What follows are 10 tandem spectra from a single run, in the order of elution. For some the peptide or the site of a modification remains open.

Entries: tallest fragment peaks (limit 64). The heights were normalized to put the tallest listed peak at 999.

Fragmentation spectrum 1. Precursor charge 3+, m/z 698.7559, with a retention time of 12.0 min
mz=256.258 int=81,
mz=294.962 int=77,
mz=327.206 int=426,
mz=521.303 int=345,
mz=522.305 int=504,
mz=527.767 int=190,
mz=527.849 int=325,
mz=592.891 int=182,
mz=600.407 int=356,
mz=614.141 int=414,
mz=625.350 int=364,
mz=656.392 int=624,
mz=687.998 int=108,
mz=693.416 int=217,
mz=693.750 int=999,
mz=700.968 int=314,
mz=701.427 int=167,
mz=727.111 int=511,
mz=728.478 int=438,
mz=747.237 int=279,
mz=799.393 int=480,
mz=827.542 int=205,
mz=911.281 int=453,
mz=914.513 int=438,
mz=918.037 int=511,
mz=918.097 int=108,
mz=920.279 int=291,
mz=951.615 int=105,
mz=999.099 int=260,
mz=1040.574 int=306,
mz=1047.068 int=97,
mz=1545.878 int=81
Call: PSEKDRAKKNLVQRLALK
ID confidence: 90%
Alternative assignments: none
Monoisotopic mass: 2093.2433 Da | Organism: Mus musculus | Neutral mass: 2093.246 Da
Peaks accounted for: y9++ at 527.849 | y5 at 600.407 | b11-H2O++ at 625.350 | y6 at 728.478 | y7 at 827.542 | b16++ at 918.037 | y17++ at 999.099 | b9 at 1040.574

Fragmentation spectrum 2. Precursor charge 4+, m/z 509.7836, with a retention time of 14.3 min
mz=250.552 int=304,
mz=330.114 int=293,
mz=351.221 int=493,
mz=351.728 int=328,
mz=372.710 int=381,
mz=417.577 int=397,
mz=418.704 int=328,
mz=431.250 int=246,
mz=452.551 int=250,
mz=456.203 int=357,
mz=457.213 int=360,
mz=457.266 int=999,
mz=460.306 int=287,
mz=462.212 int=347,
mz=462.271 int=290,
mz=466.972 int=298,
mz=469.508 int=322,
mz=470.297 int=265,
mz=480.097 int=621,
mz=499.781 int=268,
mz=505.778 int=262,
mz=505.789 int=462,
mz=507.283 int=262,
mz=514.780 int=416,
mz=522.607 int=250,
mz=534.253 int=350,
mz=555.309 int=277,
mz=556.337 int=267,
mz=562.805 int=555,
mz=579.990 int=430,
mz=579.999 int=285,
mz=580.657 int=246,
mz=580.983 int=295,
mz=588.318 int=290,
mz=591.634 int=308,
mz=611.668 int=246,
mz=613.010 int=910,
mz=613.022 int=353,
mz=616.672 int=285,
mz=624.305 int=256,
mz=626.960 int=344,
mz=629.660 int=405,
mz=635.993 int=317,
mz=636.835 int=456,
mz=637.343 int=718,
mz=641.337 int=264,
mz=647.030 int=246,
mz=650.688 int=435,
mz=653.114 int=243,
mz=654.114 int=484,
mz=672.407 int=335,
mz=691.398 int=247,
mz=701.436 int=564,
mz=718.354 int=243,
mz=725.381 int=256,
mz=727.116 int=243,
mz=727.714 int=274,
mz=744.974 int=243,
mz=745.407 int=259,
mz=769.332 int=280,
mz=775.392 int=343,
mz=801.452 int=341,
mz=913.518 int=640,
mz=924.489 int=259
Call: AQVHLKSPFDPDNKRVKG
ID confidence: 90%
Alternative assignments: none
Monoisotopic mass: 2035.0963 Da | Organism: Mus musculus | Neutral mass: 2035.105 Da
Peaks accounted for: y6++ at 351.221 | b8++ at 431.250 | int(PFDP) at 457.213 | y8++ at 457.266 | y9-H2O++ at 505.778 | y9++ at 514.780 | y15+++ at 579.990 | y10++ at 588.318 | b16+++ at 611.668 | y16+++ at 613.010 | y11++ at 636.835 | y6 at 701.436 | y8 at 913.518

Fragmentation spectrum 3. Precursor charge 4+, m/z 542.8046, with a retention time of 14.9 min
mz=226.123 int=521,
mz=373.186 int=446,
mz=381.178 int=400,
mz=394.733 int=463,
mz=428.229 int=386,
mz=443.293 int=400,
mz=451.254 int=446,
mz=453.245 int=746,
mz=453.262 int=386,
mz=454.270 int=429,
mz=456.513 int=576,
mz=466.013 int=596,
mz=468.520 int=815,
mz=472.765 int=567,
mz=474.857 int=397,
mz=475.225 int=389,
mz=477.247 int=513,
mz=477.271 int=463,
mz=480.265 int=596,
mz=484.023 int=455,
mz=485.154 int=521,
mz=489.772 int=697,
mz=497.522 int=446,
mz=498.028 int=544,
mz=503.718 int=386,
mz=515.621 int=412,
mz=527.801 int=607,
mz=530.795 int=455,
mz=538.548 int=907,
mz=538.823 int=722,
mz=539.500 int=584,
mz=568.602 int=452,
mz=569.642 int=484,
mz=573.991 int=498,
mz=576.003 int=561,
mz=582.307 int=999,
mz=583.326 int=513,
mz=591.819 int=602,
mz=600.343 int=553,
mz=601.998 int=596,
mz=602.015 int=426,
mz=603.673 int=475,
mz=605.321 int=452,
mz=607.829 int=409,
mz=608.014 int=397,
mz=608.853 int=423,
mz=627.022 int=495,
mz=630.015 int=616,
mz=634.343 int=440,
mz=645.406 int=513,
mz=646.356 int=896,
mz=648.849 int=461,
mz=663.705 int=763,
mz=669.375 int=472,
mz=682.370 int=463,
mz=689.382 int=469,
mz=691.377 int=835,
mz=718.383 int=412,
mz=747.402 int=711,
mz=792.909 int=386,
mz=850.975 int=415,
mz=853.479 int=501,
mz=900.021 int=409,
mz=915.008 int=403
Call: GAPGRGFPLLHFQPKRDFK
ID confidence: 35%
Alternative assignments: QNKVVHVNGFGKITGKNQVT, 20%; something else, 45%
More than one sequence is compatible with the scan.
Neutral mass: 2167.189 Da
Peaks accounted for (top candidate): b3 at 226.123 | y7-NH3++ at 451.254 | prec-NH3++++ at 538.548 | b9 at 853.479

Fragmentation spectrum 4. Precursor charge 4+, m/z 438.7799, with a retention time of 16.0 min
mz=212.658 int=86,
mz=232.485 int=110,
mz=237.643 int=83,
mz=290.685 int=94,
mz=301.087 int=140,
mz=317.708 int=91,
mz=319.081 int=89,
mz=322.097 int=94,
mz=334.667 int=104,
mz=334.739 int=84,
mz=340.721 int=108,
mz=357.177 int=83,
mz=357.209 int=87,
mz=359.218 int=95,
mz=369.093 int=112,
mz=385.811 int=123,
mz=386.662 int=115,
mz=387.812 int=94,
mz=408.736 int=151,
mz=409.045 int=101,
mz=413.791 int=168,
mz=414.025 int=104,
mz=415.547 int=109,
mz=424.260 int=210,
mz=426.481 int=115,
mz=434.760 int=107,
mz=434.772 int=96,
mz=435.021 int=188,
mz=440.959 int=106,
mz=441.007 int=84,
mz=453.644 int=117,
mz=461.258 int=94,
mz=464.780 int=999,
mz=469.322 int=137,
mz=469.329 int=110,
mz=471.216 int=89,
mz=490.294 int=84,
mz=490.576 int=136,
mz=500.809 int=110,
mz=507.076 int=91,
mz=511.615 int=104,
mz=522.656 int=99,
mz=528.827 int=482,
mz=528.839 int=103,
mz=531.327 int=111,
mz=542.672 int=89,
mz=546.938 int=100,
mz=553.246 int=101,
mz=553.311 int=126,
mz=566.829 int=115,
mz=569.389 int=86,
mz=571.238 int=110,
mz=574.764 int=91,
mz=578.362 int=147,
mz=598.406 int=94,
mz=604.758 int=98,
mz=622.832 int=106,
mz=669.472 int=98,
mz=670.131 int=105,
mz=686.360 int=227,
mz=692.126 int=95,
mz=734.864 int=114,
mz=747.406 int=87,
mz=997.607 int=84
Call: KRLAQVKLLNRAWR
ID confidence: 90%
Alternative assignments: none
Monoisotopic mass: 1751.0795 Da | Organism: Mus musculus | Neutral mass: 1751.090 Da
Peaks accounted for: b5-NH3++ at 290.685 | b11+++ at 440.959 | y7++ at 464.780 | b4 at 469.322 | y8++ at 528.827 | y9++ at 578.362

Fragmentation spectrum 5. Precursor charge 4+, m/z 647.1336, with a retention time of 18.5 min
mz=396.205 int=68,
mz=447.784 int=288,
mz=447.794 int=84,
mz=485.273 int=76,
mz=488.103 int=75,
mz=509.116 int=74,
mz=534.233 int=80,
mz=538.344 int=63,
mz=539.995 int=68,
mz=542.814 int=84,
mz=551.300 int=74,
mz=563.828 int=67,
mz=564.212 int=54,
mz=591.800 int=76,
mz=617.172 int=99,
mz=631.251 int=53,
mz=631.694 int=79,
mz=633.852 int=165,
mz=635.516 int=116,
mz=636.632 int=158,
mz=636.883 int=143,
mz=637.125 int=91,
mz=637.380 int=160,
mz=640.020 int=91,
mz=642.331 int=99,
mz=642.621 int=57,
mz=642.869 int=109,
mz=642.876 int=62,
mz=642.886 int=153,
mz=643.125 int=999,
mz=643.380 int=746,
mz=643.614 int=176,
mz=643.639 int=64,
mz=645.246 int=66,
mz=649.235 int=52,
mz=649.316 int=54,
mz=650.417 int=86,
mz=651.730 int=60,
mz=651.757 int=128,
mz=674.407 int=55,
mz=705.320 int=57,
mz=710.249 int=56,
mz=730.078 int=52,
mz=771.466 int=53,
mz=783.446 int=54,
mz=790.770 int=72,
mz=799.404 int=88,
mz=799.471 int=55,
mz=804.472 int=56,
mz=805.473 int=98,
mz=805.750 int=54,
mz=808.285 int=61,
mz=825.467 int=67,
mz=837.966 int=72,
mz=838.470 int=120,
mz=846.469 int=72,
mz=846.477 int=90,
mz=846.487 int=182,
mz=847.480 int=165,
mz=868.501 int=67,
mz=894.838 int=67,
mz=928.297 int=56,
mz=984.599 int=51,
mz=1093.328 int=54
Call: ISHGRVYRRLGLGPESRIHLLR
ID confidence: 90%
Alternative assignments: none
Monoisotopic mass: 2584.4939 Da | Organism: Mus musculus | Neutral mass: 2584.505 Da
Peaks accounted for: y7++ at 447.784 | b8++ at 485.273 | y4 at 538.344 | b5 at 551.300 | y11-H2O++ at 636.883 | y11-NH3++ at 637.380 | prec-H2O++++ at 642.621 | prec-H2O++++ isotope at 642.869 | prec-NH3++++ at 642.876 | y12++ at 674.407 | b21+++ at 804.472 | b15-NH3++ at 837.966 | b15-NH3++ isotope at 838.470 | b15++ at 846.477

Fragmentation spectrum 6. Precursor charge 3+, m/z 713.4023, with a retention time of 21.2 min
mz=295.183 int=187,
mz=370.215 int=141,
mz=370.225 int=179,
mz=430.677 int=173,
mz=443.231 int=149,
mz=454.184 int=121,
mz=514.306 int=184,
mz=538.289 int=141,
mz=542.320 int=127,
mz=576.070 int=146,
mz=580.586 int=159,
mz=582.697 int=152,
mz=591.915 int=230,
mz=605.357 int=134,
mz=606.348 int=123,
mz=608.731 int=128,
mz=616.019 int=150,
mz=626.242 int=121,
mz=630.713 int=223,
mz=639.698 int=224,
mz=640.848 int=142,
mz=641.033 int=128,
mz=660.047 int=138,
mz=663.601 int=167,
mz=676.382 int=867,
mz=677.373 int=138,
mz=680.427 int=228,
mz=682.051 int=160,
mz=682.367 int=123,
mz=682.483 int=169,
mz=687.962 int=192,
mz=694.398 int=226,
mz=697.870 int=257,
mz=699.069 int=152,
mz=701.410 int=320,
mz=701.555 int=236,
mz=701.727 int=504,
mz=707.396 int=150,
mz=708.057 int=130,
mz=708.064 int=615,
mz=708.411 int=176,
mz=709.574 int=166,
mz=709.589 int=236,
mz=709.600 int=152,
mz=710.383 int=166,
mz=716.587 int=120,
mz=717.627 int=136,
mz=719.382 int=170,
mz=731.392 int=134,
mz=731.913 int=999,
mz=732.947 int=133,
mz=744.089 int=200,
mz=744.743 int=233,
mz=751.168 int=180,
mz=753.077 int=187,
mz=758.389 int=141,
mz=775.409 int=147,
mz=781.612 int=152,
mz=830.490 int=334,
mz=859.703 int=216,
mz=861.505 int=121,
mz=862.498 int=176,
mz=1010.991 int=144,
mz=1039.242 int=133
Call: NVRALYIKSTMGKPQRLY
ID confidence: 60%
Alternative assignments: something else, 40%
Neutral mass: 2137.185 Da
Peaks accounted for: b3 at 370.215 | b9-H2O++ at 514.306 | y9-H2O++ at 538.289 | y5 at 676.382 | prec-H2O+++ at 707.396 | b13++ at 731.913 | b7 at 830.490 | y7 at 861.505

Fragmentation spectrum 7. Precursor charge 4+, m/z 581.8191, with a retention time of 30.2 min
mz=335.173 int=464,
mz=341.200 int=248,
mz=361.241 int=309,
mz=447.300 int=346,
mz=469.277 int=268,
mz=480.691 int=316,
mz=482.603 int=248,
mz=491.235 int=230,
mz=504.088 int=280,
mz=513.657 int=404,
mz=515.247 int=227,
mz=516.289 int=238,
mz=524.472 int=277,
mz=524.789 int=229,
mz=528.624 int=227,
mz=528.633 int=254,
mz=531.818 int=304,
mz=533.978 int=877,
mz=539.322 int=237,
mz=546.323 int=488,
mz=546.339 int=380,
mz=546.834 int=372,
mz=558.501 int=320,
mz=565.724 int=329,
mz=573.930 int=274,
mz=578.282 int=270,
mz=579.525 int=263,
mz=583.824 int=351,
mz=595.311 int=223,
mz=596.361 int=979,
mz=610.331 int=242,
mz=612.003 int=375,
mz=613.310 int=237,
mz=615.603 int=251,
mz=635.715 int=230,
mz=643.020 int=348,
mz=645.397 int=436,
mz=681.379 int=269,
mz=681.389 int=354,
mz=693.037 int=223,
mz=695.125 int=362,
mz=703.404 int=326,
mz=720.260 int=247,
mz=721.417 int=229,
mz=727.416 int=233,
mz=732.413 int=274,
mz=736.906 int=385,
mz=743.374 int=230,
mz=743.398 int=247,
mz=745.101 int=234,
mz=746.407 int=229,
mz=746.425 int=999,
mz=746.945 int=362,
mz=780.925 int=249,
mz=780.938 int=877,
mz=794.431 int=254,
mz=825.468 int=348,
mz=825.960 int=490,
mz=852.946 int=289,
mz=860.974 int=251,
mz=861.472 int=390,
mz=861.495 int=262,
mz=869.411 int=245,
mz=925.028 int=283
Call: SAGFLQASASDVVVVHGRRTPIG
ID confidence: 90%
Alternative assignments: none
Monoisotopic mass: 2323.2397 Da | Organism: Mus musculus | Neutral mass: 2323.247 Da
Peaks accounted for: y10++ at 546.323 | y12++ at 645.397 | y22+++ at 746.407 | y14++ at 746.425 | y16++ at 825.468 | y17++ at 860.974 | y17++ isotope at 861.472

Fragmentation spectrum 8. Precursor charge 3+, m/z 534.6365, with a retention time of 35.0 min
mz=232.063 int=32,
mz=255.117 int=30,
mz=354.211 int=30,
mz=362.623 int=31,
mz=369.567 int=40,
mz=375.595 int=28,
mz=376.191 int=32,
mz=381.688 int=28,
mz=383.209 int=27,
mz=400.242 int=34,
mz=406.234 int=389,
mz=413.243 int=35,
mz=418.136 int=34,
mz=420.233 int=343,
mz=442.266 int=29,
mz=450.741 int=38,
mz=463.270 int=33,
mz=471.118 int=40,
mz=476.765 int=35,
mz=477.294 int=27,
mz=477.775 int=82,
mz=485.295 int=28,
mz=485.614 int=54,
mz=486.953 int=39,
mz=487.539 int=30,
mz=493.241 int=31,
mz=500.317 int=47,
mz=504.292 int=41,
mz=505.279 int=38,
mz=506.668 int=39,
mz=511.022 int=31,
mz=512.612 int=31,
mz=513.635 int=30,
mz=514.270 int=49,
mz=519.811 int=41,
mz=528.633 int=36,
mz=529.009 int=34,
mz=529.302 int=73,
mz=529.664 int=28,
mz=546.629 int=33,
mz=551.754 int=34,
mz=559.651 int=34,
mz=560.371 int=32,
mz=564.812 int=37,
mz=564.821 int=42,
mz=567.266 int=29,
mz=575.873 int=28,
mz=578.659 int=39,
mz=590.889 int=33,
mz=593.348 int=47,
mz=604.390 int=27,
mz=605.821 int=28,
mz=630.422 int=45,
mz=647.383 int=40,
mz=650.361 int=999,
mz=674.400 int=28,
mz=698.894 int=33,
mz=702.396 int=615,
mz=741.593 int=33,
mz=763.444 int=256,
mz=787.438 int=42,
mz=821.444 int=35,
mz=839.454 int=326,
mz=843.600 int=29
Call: GRIFLDHIGGTRLF
ID confidence: 90%
Alternative assignments: none
Monoisotopic mass: 1600.8838 Da | Organism: Mus musculus | Neutral mass: 1600.888 Da
Peaks accounted for: b7++ at 420.233 | b8++ at 476.765 | b9++ at 505.279 | prec-H2O+++ at 528.633 | y10++ at 564.812 | y5 at 593.348 | y6 at 650.361 | a6 at 674.400 | b6 at 702.396 | y7 at 763.444 | b7-H2O at 821.444 | b7 at 839.454

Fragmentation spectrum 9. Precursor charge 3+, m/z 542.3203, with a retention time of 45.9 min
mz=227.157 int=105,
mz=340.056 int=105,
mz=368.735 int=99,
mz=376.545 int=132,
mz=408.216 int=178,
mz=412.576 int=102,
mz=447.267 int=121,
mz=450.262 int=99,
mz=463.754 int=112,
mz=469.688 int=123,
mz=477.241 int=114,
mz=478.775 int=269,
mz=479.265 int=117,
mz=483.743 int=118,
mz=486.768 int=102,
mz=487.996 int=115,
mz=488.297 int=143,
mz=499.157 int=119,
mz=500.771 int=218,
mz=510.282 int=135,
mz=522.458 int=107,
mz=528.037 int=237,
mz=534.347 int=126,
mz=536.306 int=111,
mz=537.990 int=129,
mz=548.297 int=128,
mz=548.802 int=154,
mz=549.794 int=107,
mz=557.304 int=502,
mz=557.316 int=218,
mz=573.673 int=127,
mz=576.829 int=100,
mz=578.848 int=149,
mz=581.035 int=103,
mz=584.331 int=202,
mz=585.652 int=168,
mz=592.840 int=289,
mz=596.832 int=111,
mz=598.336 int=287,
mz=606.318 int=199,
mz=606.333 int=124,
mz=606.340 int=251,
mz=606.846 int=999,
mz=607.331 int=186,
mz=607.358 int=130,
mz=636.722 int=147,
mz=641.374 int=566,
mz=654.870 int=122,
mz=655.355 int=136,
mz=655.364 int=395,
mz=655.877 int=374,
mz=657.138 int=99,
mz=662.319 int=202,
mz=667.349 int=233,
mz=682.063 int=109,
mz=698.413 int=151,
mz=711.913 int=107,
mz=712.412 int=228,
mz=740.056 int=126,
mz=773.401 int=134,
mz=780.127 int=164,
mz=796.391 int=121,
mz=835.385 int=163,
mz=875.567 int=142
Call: HLSSNKFSVLVPLLA
ID confidence: 90%
Alternative assignments: none
Monoisotopic mass: 1623.9348 Da | Organism: Mus musculus | Neutral mass: 1623.939 Da
Peaks accounted for: b9++ at 500.771 | prec-H2O+++ at 536.306 | b10-H2O++ at 548.297 | b10-NH3++ at 548.802 | b10++ at 557.304 | b11-NH3++ at 598.336 | b11++ at 606.846 | b12++ at 655.364 | b6 at 667.349 | b13++ at 711.913

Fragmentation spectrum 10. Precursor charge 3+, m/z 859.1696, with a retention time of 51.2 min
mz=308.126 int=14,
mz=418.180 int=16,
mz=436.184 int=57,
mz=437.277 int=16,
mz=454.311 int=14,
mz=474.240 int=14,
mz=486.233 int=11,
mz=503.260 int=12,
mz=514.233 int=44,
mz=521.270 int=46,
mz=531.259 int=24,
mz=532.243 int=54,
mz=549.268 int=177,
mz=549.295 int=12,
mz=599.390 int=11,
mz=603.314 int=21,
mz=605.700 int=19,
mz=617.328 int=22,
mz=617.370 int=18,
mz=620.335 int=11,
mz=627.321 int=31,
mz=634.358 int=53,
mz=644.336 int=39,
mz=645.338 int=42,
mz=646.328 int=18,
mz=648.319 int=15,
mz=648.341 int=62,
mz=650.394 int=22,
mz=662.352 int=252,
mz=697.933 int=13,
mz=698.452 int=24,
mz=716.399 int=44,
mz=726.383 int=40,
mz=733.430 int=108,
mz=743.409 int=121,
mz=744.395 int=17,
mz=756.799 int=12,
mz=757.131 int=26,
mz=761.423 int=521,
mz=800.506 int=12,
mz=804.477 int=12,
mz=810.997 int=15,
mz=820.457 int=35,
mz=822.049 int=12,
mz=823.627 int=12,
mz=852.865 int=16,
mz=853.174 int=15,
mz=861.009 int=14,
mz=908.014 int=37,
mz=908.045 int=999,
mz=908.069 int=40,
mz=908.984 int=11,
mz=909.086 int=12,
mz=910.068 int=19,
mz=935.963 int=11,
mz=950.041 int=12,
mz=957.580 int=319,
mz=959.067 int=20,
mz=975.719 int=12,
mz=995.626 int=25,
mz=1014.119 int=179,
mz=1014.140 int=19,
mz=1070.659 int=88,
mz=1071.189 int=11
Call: GSYQLLVPPPEALSKPLSVPTRLL
ID confidence: 90%
Alternative assignments: none
Monoisotopic mass: 2574.4785 Da | Organism: Mus musculus | Neutral mass: 2574.487 Da
Peaks accounted for: b3 at 308.126 | b4-H2O at 418.180 | b4 at 436.184 | a5 at 521.270 | b5-H2O at 531.259 | b5-NH3 at 532.243 | b5 at 549.268 | y5 at 599.390 | a6 at 634.358 | b6-H2O at 644.336 | b6 at 662.352 | y13++ at 697.933 | y6 at 698.452 | a7 at 733.430 | b7-H2O at 743.409 | b7-NH3 at 744.395 | y21+++ at 756.799 | y21+++ isotope at 757.131 | b7 at 761.423 | y15++ at 810.997 | prec-H2O+++ at 853.174 | y17++ at 908.045 | y18++ at 957.580 | y9 at 995.626 | y19++ at 1014.119 | y20++ at 1070.659

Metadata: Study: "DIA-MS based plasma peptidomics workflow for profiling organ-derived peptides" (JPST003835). Sample source (organism): Mus musculus. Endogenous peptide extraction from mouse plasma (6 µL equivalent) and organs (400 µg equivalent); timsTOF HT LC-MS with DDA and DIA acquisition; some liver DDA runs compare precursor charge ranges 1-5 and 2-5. The experiment did not involve protease digestion of the sample. Data acquired on timsTOF HT.